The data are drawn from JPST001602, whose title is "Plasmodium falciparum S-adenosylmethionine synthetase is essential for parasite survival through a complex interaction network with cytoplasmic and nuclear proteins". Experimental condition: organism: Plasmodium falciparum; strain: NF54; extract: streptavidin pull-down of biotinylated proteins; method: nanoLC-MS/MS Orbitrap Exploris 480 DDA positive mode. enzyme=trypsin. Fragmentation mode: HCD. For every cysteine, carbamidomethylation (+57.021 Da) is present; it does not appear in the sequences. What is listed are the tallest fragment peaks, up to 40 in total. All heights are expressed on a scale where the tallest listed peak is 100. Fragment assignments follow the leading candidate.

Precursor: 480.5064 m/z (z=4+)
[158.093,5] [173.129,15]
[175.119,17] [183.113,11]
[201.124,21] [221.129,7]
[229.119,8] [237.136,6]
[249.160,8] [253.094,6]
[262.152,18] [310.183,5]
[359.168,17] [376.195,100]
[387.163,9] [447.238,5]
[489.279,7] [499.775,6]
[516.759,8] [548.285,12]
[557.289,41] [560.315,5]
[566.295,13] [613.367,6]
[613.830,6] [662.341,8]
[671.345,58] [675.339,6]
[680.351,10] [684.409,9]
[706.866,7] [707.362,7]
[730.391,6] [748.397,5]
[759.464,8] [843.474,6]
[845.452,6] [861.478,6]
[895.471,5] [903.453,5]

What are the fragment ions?
158.093 → y1-NH3
175.119 → y1
201.124 → a2
229.119 → b2
237.136 → internal VH
253.094 → internal HD
262.152 → y2
359.168 → y3-NH3
376.195 → y3
447.238 → b4-H2O
489.279 → y4
499.775 → b9-H2O++
548.285 → b5-H2O
557.289 → b10-H2O++
560.315 → y5
566.295 → b5
613.830 → b11-H2O++
671.345 → b12-H2O++
675.339 → y6
680.351 → b12++
706.866 → b13-H2O++
707.362 → b13-H2O++ isotope
748.397 → b7-H2O
861.478 → b8-H2O
903.453 → y8

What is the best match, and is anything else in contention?
* EVVHTVTLHDIDAINSR 99%

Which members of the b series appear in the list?
b2, b5 and b12.

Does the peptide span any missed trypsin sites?
Count: 0.

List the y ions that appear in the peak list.
y1, y2, y3, y4, y5, y6 and y8.

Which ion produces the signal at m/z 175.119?
The peak at m/z 175.119 belongs to y1, i.e. the last residue (R), charge 1+.